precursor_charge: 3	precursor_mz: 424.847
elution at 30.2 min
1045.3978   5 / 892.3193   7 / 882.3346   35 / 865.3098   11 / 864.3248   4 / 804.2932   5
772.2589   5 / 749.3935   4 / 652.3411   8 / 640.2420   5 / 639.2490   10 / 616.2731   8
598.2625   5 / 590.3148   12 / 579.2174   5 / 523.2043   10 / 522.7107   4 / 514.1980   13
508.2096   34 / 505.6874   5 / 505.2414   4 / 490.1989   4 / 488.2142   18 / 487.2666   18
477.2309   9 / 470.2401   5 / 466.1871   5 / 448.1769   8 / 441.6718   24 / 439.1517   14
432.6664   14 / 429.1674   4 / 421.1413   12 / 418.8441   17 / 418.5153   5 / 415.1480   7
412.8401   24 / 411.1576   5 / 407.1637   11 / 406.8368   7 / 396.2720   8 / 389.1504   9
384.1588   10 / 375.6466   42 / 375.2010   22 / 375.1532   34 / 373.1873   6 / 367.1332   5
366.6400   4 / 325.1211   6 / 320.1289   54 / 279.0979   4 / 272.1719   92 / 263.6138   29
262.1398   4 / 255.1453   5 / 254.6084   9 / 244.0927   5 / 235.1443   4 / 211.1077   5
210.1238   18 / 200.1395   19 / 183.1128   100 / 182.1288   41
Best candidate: QVYDQMPDPR with an aluminium ion in place of three protons (+23.958 Da); the site is not settled - 0.90
Protein: NADH-ubiquinone oxidoreductase-like protein (CTHT_0046020, G0S9I6)
Ions assigned: 200.14 [a2], 210.12 [b2-H2O], 211.11 [b2-NH3], 244.09 [int. DQ], 254.61 [y4 2+], 255.15 [y2-NH3], 272.17 [y2], 279.10 [int. YD], 320.13 [y5 2+], 373.19 [b3-H2O], 375.15 [y6-H2O 2+], 375.65 [y6-NH3 2+], 384.16 [y6 2+], 411.16 [y3], 418.84 [prec-H2O 3+], 432.67 [y7-H2O 2+], 441.67 [y7 2+], 488.21 [b4-H2O], 490.20 [y4-H2O], 508.21 [y4], 514.20 [y8-H2O 2+], 523.20 [y8 2+], 616.27 [b5-H2O], 639.25 [y5], 864.32 [y7-H2O], 865.31 [y7-NH3], 882.33 [y7], 1045.40 [y8]

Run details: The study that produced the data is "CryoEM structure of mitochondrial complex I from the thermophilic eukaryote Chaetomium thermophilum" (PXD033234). Sample organism: Thermochaetoides thermophila. Conditions of this sample: material: purified mitochondrial complex I. Digest: trypsin. Note that the data were acquired on Orbitrap Fusion Lumos with HCD fragmentation.